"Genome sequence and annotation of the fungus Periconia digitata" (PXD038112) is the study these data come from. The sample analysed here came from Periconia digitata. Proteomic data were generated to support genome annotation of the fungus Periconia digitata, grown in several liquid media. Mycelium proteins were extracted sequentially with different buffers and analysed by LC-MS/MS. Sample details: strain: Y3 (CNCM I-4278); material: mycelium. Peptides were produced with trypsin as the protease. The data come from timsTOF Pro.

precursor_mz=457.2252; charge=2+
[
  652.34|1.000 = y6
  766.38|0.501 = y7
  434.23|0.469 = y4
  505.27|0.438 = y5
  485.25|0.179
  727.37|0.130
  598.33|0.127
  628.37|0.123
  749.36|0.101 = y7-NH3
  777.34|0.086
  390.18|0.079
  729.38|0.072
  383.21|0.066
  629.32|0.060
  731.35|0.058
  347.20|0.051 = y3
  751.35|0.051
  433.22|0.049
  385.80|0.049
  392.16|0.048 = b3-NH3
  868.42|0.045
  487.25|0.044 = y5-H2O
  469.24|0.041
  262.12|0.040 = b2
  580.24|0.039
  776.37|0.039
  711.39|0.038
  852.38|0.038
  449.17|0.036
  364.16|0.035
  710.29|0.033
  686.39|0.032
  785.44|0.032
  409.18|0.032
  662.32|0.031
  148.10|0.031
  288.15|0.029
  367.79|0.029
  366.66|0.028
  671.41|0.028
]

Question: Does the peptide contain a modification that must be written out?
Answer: None to report.

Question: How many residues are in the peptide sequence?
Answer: The peptide is 8 residues long.

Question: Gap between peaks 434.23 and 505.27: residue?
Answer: The gap equals 71.04 and corresponds to alanine (A), which has a residue mass of 71.04.

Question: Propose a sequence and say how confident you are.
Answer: FNFASATR 99%

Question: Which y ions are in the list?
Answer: y3, y4, y5, y6 and y7.

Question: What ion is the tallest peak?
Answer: At m/z 652.34 the ion is y6, which denotes the last 6 residues (FASATR), charge 1+.

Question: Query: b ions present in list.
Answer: b2.